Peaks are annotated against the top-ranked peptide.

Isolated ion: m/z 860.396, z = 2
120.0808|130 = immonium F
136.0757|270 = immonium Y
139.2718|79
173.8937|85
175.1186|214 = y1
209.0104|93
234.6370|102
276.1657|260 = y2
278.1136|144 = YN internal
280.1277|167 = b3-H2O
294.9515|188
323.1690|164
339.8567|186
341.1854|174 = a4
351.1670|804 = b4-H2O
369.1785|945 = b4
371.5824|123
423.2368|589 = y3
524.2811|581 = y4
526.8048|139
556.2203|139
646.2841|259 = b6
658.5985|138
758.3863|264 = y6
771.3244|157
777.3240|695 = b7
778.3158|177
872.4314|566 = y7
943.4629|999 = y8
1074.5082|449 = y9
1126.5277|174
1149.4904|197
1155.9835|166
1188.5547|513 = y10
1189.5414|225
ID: (-17.03)-QVSAYNMANSFTFTR
Chance of being right: 99%
Mods: cyclisation to pyroglutamate on the N-terminus
Elemental formula: C76H110N20O24S
Theoretical neutral mass: 1718.7723 Da
From protein: Plexin-A3 (PLXNA3, P51805)
Organism: Homo sapiens
Measured neutral mass: 1718.777 Da
Order not shown by the fragments: Q1-A4, S10-F11

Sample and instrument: The sample comes from Homo sapiens. Proteolysis: trypsin. Peptides were fragmented with HCD.